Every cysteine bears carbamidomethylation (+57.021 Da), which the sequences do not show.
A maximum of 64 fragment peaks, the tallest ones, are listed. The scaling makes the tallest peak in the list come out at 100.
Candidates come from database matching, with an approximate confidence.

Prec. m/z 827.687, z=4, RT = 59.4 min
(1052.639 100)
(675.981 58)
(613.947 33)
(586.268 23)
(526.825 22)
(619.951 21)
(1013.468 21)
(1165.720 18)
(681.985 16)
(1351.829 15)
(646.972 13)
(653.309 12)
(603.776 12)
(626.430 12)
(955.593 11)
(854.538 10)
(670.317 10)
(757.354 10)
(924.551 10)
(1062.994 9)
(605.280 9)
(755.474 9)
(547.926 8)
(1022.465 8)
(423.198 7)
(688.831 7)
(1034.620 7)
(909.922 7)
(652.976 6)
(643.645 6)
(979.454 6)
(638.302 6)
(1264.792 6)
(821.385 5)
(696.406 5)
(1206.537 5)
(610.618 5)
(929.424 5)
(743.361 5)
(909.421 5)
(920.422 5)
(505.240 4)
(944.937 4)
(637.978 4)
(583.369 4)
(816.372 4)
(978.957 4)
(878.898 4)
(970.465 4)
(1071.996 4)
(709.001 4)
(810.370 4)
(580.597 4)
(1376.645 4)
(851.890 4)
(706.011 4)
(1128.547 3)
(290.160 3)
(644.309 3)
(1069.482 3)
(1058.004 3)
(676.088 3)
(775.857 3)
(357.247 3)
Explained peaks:
  357.247 y3
  626.430 y5
  755.474 y6
  854.538 y7
  955.593 y8
  1052.639 y9
  526.825 y9^2
  1165.720 y10
  583.369 y10^2
  1264.792 y11
  1351.829 y12
  423.198 b4
  1206.537 b11
  603.776 b11^2
  1376.645 b13
  688.831 b13^2
  757.354 b14^2
  505.240 b14^3
  821.385 b15^2
  547.926 b15^3
  878.898 b16^2
  586.268 b16^3
  929.424 b17^2
  619.951 b17^3
  978.957 b18^2
  652.976 b18^3
  1022.465 b19^2
  681.985 b19^3
  1071.996 b20^2
  1128.547 b21^2
  1034.620 y9-18
  290.160 b3-18
  920.422 b17-18^2
  1013.468 b19-18^2
  1062.994 b20-18^2
  653.309 b18^3 isotope
  979.454 b18^2 isotope
Call: HAVDQERPSADLGHQDTVSVLPTVELRPIK
Reliability: confident, 99%
Modified residues: none; Formula: C143H235N43O47; Intensity explained: 66%; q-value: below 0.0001; Protein's organism: Nitrospira moscoviensis; Residues the ladder does not order: H1-D4, Q5-D11, L12-G13, L26-R27, P28-K30

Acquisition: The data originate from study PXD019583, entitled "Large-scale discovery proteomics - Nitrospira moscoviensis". The specimen is from Nitrospira moscoviensis. Conditions of this sample: run type: fraction series; strain: M-1; genome: NZ_CP011801.1; material: cells; medium: NOB mineral salts medium with nitrite; setting: membrane bioreactor, steady state; extract: soluble protein fraction, high pH reversed-phase fractionated; fraction: high pH fraction 8. Proteolysis was carried out with trypsin. Data were collected on Q Exactive.